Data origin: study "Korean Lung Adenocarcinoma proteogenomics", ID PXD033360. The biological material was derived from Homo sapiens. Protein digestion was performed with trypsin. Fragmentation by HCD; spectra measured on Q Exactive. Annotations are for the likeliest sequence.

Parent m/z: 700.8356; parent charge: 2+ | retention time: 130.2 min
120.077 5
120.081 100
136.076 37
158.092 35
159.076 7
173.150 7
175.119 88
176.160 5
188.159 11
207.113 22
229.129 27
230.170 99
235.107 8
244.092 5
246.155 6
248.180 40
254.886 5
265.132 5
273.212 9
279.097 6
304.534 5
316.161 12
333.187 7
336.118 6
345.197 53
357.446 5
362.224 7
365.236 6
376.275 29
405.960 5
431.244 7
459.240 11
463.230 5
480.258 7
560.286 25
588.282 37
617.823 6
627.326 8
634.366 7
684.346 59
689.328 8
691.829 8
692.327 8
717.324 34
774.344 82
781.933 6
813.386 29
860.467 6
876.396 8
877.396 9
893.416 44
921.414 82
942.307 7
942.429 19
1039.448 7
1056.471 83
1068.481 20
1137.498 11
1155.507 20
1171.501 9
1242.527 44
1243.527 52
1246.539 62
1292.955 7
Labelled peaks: 175.119 [y1]; 246.155 [y2]; 333.187 [y3]; 480.258 [y4]; 627.326 [y5]; 684.346 [y6]; 813.386 [y7]; 942.429 [y8]; 1056.471 [y9]; 345.197 [b1]; 459.240 [b2]; 588.282 [b3]; 717.324 [b4]; 774.344 [b5]; 921.414 [b6]; 1068.481 [b7]; 1155.507 [b8]; 158.092 [y1-NH3]; 229.129 [y2-NH3]; 316.161 [y3-NH3]; 463.230 [y4-NH3]; 1039.448 [y9-NH3]; 1137.498 [b8-H2O]; 431.244 [a2]; 560.286 [a3]; 689.328 [a4]; 893.416 [a6]; 691.829 [precursor-H2O^2]; 692.327 [precursor-NH3^2]; 159.076 [int SA]; 207.113 [int FS-CO]; 235.107 [int FS]; 244.092 [int NE]; 120.081 [F immonium]; 230.170 [intact tag]
Ranking:
* [+229.1629]-DNEEGFFSAR (confidence 0.99)
Modified residues: a TMT 6/10/11-plex tag on the N-terminus | Elemental formula: C58[13C]4H90N15[15N]O21 | Theoretical neutral mass: 1399.6571 Da | Matched intensity: 72% | Backbone bonds with an ion: 9 of 9 | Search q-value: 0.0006 | From protein: Fibrinogen beta chain (FGB, P02675) | Species: Homo sapiens | Precursor neutral mass: 1399.657 Da